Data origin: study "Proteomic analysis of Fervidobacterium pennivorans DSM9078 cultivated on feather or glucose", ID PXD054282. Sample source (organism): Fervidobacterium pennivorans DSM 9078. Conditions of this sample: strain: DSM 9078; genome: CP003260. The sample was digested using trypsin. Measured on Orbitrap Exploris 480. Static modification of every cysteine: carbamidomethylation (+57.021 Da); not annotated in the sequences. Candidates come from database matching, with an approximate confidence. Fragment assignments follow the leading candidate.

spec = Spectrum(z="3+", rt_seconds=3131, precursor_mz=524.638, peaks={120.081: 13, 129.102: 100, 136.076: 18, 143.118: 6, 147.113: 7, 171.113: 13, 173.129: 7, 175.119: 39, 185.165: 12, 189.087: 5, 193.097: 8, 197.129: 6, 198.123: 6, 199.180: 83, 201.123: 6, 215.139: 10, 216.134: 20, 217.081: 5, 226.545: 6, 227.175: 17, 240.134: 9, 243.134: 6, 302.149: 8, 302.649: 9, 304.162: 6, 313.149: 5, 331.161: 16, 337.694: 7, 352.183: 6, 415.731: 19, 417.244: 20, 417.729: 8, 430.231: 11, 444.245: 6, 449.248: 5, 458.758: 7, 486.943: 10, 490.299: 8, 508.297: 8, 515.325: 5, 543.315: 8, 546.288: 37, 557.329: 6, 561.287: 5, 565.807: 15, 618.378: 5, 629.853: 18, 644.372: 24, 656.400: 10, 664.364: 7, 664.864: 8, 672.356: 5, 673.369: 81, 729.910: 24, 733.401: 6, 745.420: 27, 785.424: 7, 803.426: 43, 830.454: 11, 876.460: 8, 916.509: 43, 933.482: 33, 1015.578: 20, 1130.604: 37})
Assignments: int LS-CO = 173.13; y1 = 175.12; int SK-H2O = 198.12; a2 = 199.18; int LS = 201.12; int LE-CO = 215.14; int SK = 216.13; b2 = 227.18; int LE = 243.13; y2 = 304.16; int SKD-H2O = 313.15; int SKD = 331.16; y5^2 = 337.69; y3 = 417.24; int SKDV = 430.23; int LSKD = 444.25; y11^3 = 449.25; y7^2 = 458.76; y12^3 = 486.94; y8^2 = 508.30; y4 = 546.29; b5 = 557.33; y9^2 = 565.81; y10^2 = 629.85; b6 = 656.40; y11-H2O^2 = 664.36; y11-H2O^2 iso1 = 664.86; y11^2 = 673.37; y12^2 = 729.91; y6 = 803.43; y7 = 916.51; y8 = 1015.58; y9 = 1130.60
Peptide call: LLSKDVLEKELER 99%
Share of listed intensity explained: 61%
Backbone bonds with an ion: 12 of 12
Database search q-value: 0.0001
From protein: Diguanylate cyclase (GGDEF) domain-containing protein (Ferpe_0872, H9UBU3)
Protein positions: 107-119
Protein's organism: Fervidobacterium pennivorans
Likely also present: IGMTGVELAR [z=2] - b2 = 171.11; y6 = 644.37; y7 = 745.42; y8 = 876.46; y9 = 933.48